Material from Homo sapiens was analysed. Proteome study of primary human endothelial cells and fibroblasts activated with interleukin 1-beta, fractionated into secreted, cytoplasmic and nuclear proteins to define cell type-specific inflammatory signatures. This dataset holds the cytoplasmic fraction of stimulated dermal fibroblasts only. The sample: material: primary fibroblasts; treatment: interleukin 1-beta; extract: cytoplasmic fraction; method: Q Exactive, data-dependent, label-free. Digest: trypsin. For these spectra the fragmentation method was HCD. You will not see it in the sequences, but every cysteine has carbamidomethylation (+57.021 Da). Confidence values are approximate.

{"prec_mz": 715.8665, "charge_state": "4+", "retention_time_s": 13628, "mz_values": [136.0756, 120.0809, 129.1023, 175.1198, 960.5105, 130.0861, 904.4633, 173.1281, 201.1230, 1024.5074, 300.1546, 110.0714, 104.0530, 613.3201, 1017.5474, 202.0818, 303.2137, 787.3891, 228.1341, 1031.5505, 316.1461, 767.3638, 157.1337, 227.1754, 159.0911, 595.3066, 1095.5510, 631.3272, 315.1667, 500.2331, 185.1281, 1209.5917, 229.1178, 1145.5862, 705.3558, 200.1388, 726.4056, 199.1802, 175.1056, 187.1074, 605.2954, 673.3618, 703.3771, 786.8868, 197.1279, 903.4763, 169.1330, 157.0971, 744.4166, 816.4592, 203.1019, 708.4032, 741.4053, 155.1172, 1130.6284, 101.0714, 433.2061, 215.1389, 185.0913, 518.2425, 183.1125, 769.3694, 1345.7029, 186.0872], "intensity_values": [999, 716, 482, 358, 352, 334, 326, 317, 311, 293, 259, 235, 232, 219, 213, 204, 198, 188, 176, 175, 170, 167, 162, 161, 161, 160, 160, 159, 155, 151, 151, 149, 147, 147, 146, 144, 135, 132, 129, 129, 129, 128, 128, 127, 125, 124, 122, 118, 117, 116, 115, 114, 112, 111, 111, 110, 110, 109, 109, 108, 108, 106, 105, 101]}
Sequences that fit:
1) TTSDLLLVMSNLYSLNAGSLTM(ox)SEKR (0.90)
Mods: oxidation on M22 | Formula: C121H206N32O43S2 | Precursor mass error: +0.4 ppm | Intensity explained: 45% | Bond coverage: 12 of 25 | Protein match: UTP--glucose-1-phosphate uridylyltransferase (UGP2, Q16851) | Residues: 397-422 | Taxon: Homo sapiens | Measured neutral mass: 2859.437 Da | Order not fixed by the main ion series: S3-L5, V8-L12, S14-L15, G18-L20, T21-E24
Explained peaks: 136.08 Y immonium | 175.12 y1+ | 960.51 y9-CH4SO+ | 1024.51 y9+ | 104.05 M immonium | 613.32 b6-H2O+ | 303.21 y2+ | 787.39 y14++ isotope | 1031.55 y10-CH4SO+ | 767.36 y6+ | 1095.55 y10+ | 631.33 b6+ | 315.17 int(SNL) | 500.23 b5-H2O+ | 1209.59 y11+ | 1145.59 y11-CH4SO+ | 705.36 y13++ | 726.41 b7-H2O+ | 175.11 a2+ | 605.30 y11++ | 703.38 y6-CH4SO+ | 786.89 y14++ | 744.42 b7+ | 816.46 y7-CH4SO+ | 203.10 b2+ | 185.09 b2-H2O+ | 518.24 b5+ | 1345.70 y13-CH4SO+